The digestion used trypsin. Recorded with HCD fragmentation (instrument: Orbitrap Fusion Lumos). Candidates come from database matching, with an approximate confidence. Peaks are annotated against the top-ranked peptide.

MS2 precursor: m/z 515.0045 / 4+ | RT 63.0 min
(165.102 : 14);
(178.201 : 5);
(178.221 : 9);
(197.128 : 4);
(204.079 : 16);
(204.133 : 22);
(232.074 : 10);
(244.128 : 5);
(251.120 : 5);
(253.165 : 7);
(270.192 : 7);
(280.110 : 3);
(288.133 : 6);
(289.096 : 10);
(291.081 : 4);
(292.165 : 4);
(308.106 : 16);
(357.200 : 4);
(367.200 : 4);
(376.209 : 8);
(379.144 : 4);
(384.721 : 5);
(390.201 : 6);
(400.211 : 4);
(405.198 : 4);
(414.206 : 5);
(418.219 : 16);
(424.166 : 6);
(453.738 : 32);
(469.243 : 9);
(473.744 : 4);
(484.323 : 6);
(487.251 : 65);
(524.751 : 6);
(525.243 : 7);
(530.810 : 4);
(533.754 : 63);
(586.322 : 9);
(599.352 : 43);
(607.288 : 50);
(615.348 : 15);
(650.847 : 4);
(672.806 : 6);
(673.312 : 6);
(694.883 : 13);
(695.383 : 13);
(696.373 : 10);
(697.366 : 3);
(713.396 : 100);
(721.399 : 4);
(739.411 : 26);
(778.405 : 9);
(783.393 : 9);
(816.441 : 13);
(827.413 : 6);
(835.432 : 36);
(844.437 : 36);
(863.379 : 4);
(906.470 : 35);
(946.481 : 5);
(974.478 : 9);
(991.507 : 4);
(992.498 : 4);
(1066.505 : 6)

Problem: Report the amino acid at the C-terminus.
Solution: K = lysine.

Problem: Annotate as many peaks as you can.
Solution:
ion	m/z
y2+ +GK	204.133
y4+ +GE	390.201
y5+ +P	487.251
y5++	244.128
y6+ +K	615.348
y7+ +Y	778.405
y8+ +G	835.432
y8++	418.219
y9+ +A	906.470
y9++	453.738
y10+ +C[Carbamidomethyl]	1066.505
y10++	533.754
y11++ +F	607.288
y11+++	405.198
y12++ +M	672.806
b2+ +IR	270.192
b4+ +IT	484.323
b5+ +D	599.352
b6+ +N	713.396
b6++	357.200
b7+ +M	844.437
b8+ +F	991.507
y5-H2O+	469.243
y10-H2O++	524.751
y10-NH3++	525.243
b2-NH3+	253.165
b6-H2O+	695.383
b6-NH3+	696.373
b7-NH3+	827.413
b7-NH3++	414.206
b8-NH3+	974.478
a7+	816.441
internal C[Carbamidomethyl]A-CO	204.079
internal C[Carbamidomethyl]A	232.074
internal FC[Carbamidomethyl]-CO	280.110
internal C[Carbamidomethyl]AG	289.096
internal YK	292.165
internal FC[Carbamidomethyl]	308.106
internal FC[Carbamidomethyl]A	379.144
y12++ M+1	673.312

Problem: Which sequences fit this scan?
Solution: IRITDNMFC[Carbamidomethyl]AGYKPGEGK
ID confidence: 0.99